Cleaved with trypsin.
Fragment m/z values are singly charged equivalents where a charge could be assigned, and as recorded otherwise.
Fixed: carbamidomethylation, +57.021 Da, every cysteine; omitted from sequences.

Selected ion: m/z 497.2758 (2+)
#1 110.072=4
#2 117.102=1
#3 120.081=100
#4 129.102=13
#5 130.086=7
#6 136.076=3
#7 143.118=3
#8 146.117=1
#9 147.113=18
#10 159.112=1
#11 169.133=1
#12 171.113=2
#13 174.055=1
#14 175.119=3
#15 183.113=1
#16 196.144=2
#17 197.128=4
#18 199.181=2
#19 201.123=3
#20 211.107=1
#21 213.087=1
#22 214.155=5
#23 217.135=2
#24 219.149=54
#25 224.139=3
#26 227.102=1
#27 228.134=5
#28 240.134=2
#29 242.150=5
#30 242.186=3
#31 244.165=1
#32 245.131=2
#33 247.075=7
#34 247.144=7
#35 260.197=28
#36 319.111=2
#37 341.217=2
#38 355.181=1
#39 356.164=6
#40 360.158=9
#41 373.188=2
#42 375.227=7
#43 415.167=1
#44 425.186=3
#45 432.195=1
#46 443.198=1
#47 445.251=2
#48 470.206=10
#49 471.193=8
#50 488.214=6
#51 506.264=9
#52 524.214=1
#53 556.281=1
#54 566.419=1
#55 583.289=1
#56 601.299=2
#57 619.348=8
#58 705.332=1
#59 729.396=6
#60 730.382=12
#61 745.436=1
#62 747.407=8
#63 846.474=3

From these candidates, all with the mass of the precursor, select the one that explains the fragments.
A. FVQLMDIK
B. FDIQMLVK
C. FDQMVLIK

Answer: A, FVQLMDIK. Count the b and y ions that match: 8 for A, 2 for B and 3 for C.

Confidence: very high, 99%
Matched peaks: y(1) (147.113) | y(2) (260.197) | y(3) (375.227) | y(4) (506.264) | y(5) (619.348) | y(6) (747.407) | y(7) (846.474) | b(2) (247.144) | y(1)-18 (129.102) | y(1)-17 (130.086) | y(2)-18 (242.186) | y(6)-18 (729.396) | y(6)-17 (730.382) | a(2) (219.149) | QL-28 internal (214.155) | LM-28 internal (217.135) | VQ internal (228.134) | QL internal (242.150) | LM internal (245.131) | MD internal (247.075) | VQL internal (341.217) | LMD internal (360.158) | QLM internal (373.188) | QLMD internal (488.214) | imm F (120.081)